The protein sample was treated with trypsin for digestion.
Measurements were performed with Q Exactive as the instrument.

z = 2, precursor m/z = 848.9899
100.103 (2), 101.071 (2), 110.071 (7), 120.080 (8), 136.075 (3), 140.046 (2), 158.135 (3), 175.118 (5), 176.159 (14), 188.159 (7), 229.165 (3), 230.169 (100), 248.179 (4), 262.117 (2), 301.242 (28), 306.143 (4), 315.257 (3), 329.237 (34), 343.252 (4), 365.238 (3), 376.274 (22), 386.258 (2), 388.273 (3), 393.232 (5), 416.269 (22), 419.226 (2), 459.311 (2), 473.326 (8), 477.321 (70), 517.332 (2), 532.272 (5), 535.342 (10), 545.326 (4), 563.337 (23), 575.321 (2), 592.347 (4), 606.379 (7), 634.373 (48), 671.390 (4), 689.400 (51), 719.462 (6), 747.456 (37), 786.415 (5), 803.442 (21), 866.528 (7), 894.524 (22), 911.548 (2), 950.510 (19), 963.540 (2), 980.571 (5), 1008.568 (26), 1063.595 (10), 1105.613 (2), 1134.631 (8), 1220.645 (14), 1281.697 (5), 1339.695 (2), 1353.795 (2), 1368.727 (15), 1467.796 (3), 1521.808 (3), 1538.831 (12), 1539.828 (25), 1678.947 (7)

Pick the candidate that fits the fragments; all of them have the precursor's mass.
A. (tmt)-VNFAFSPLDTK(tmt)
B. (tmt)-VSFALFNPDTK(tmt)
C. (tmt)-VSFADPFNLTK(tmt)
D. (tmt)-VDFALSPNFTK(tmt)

The answer is B, (tmt)-VSFALFNPDTK(tmt). Matched b and y ion counts: 7 for A, 19 for B, 11 for C and 5 for D.

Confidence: 0.99
Annotated peaks: 120.08 imm F; 230.17 cleaved tag; 262.12 int FN; 301.24 a1; 306.14 int SFA; 329.24 b1; 376.27 y1; 388.27 a2; 416.27 b2; 419.23 int SFAL; 459.31 y2-18; 477.32 y2; 535.34 a3; 545.33 b3-18; 563.34 b3; 575.32 y3-17; 592.35 y3; 606.38 a4; 634.37 b4; 671.39 y4-18; 689.40 y4; 719.46 a5; 747.46 b5; 786.42 y5-17; 803.44 y5; 866.53 a6; 894.52 b6; 950.51 y6; 980.57 a7; 1008.57 b7; 1063.60 y7; 1105.61 b8; 1134.63 y8; 1220.65 b9; 1281.70 y9; 1368.73 y10